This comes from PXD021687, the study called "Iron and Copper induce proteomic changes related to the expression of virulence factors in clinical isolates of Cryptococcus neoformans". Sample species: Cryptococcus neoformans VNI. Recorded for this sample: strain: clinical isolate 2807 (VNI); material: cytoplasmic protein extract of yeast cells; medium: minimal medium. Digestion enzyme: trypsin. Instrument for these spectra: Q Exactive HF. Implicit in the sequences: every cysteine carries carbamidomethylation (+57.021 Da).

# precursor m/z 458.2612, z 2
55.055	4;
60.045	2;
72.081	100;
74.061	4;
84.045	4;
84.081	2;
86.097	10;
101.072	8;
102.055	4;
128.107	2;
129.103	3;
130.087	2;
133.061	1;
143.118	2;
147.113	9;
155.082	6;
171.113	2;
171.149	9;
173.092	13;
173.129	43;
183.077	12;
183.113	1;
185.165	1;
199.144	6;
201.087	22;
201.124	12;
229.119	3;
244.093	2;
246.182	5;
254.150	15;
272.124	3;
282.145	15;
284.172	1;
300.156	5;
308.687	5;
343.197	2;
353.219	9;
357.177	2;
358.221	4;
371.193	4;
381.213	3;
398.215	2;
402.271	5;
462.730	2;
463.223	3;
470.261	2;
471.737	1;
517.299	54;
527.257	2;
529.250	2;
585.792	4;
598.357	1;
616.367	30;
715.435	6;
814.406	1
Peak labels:
mz,ion
147.11,y1
246.18,y2
402.27,y4
517.30,y5
616.37,y6
308.69,y6(2+)
715.44,y7
358.22,y7(2+)
201.09,b2
300.16,b3
129.10,y1-H2O
130.09,y1-NH3
183.08,b2-H2O
282.15,b3-H2O
381.21,b4-H2O
102.06,a1
173.09,a2
143.12,int. AV-CO
171.11,int. AV
171.15,int. VV-CO
199.14,int. VV
272.12,int. VN[+0.9840]G
371.19,int. VVN[+0.9840]G
72.08,imm(V)
84.05,imm(E-H2O)
84.08,imm(K-NH3)
Ranking:
  EAVVN[+0.9840]GVVK (99%)
Modifications: deamidation on N5
Elemental formula: C40H70N10O14
Monoisotopic mass: 914.5073 Da
Precursor error: +0.6 ppm
Bond coverage: 6 of 8
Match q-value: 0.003
Source protein: Fructose-bisphosphate aldolase (CNAG_06770, J9VI18)
Neutral mass: 914.508 Da
Residues the ladder does not order: E1-A2, G6-V7